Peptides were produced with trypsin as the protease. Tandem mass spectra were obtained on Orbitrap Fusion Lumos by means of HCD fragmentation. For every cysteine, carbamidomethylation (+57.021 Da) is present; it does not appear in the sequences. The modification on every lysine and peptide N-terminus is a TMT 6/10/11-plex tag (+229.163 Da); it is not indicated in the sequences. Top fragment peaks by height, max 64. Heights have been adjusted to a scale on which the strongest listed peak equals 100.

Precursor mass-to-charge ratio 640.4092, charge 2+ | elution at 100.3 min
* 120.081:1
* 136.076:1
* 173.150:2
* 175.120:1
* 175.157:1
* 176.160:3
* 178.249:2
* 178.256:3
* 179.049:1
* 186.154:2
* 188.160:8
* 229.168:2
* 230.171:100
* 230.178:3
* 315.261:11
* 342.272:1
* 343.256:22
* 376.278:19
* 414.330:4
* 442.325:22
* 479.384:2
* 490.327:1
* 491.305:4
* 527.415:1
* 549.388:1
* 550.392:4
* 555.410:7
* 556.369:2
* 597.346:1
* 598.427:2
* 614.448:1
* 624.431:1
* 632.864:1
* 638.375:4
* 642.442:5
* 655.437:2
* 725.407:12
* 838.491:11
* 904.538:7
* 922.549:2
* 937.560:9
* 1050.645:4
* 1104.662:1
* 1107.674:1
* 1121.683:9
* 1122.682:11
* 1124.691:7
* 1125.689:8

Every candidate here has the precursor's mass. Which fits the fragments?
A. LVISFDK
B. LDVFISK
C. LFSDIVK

A = LVISFDK. Matched b and y ions: 11 for A, 4 for B and 5 for C.

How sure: almost certain, 99%
Ion assignments: [(120.081, "Imm-F"), (230.171, "whole tag"), (315.261, "a1"), (343.256, "b1"), (376.278, "y1"), (414.330, "a2"), (442.325, "b2"), (491.305, "y2"), (527.415, "a3"), (555.410, "b3"), (614.448, "a4"), (624.431, "b4-H2O"), (638.375, "y3"), (642.442, "b4"), (725.407, "y4"), (838.491, "y5"), (904.538, "b6"), (937.560, "y6")]